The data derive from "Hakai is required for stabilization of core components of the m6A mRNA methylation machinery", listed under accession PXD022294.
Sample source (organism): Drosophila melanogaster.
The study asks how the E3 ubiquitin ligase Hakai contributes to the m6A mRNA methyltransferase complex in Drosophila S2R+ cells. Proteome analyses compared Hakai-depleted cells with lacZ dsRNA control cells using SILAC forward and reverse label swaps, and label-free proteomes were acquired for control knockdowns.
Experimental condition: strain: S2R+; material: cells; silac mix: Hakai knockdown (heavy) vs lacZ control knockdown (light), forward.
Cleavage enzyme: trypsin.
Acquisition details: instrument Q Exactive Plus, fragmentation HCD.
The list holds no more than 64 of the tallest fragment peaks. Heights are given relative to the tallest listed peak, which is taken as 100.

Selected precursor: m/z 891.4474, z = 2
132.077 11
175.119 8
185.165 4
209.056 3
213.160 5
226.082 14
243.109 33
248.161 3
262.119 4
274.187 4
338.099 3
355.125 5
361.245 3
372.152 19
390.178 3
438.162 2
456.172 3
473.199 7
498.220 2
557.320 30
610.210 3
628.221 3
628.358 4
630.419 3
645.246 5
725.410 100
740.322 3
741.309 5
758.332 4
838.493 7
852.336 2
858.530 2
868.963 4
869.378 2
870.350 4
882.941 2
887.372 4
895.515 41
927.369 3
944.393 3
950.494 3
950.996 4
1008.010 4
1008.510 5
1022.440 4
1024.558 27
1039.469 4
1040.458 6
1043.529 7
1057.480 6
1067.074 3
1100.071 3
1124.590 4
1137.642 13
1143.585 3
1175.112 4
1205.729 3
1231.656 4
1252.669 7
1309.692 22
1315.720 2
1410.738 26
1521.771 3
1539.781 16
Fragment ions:
175.119 y1 +R
274.187 y2 +V
557.320 y4 +PW
628.358 y5 +A
725.410 y6 +P
838.493 y7 +L
895.515 y8 +G
1024.558 y9 +E
1137.642 y10 +L
1252.669 y11 +D
1309.692 y12 +G
1410.738 y13 +T
1539.781 y14 +E
243.109 b2 +NQ
372.152 b3 +E
473.199 b4 +T
645.246 b6 +GD
758.332 b7 +L
887.372 b8 +E
944.393 b9 +G
1057.480 b10 +L
1521.771 y14-H2O
226.082 b2-NH3
355.125 b3-NH3
456.172 b4-NH3
628.221 b6-NH3
740.322 b7-H2O
741.309 b7-NH3
870.350 b8-NH3
927.369 b9-NH3
1039.469 b10-H2O
1040.458 b10-NH3
Sequence: NQETGDLEGLPAPWVR
Chance of being right: 0.99
Also possible: none
Chemical formula: C78H120N22O26
Monoisotopic mass: 1780.8744 Da
Precursor mass error: +3.3 ppm
Intensity explained: 79%
Bonds covered: 13 of 15
Species: Drosophila melanogaster
Neutral mass: 1780.880 Da